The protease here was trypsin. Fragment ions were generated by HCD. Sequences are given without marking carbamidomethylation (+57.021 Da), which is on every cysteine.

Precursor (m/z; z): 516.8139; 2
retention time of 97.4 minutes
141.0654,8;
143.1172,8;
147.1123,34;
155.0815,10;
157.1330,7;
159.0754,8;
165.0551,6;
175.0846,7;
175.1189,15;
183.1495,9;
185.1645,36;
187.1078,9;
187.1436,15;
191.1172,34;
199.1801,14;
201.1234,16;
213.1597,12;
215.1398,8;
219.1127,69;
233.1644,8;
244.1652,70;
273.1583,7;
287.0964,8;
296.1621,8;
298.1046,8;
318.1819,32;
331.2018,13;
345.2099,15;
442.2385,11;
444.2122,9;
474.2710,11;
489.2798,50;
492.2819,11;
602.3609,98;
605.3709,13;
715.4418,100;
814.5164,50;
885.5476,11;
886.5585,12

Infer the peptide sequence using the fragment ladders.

Converting the precursor at m/z 516.8139 (2+) to neutral mass gives 1031.613 Da.

y series (read from the C-terminus; start 19.018, water plus a proton):
y1 175.1189: +156.1011 = R
y(n) 489.2798: +314.1609 = tentatively K + W, order unknown
y(n) 602.3609: +113.0811 = L/I
y(n) 715.4418: +113.0809 = L/I
y(n) 814.5164: +99.0746 = V
y(n) 885.5476: +71.0312 = A
MH+ - last y ion: 147.07 = F

b series, N-terminal end first, starting from the mass of a proton (1.007):
b2 219.1127: +218.1054 = tentatively A + F, order unknown
b3 318.1819: +99.0692 = V

The steps fix FAVLL[314.1609]R, where a mass stands for residues that they leave open. L stands for leucine or isoleucine, which have the same mass.

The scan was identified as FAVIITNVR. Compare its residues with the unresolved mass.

Gap 314.1609 -> TNV (314.159)
Total: 1031.613 Da calculated, 1031.613 Da from the precursor.

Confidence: 99%
Fragment matches: y1 (175.1189); internal-VI-CO (185.1645); internal-IT-CO (187.1436); a2 (191.1172); internal-VI (213.1597); internal-IT (215.1398); b2 (219.1127); b3 (318.1819); y4 (489.2798); y5 (602.3609); y6 (715.4418); y7 (814.5164); y8 (885.5476); y8 iso1 (886.5585)